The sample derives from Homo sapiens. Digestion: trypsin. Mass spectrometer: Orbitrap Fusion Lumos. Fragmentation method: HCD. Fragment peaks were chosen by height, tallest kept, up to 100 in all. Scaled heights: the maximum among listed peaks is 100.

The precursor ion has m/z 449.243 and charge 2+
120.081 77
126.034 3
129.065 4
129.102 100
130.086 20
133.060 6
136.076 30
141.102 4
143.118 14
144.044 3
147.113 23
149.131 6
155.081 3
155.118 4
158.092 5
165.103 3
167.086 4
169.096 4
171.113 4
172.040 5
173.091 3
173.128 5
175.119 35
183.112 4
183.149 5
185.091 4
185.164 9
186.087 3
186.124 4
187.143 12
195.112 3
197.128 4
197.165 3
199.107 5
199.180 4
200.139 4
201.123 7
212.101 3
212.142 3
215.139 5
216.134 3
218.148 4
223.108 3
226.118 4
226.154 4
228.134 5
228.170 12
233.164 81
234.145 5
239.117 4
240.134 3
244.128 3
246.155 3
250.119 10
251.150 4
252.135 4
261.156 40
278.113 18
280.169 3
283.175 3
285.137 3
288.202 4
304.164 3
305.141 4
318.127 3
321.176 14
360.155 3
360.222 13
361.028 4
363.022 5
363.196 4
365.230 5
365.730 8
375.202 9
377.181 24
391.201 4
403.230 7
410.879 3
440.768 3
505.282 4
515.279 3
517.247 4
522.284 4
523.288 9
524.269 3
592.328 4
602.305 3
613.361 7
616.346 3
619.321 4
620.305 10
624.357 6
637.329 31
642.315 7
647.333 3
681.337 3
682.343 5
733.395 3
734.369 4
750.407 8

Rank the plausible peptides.
1. FINYVKN (98%)

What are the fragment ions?
120.081 = F immonium | 133.060 = y1 | 136.076 = Y immonium | 233.164 = a2 | 244.128 = y2-NH3 | 261.156 = b2 | 360.222 = y3 | 375.202 = b3 | 377.181 = int. NYV | 523.288 = y4 | 619.321 = b5-H2O | 620.305 = b5-NH3 | 637.329 = b5 | 733.395 = y6-NH3 | 750.407 = y6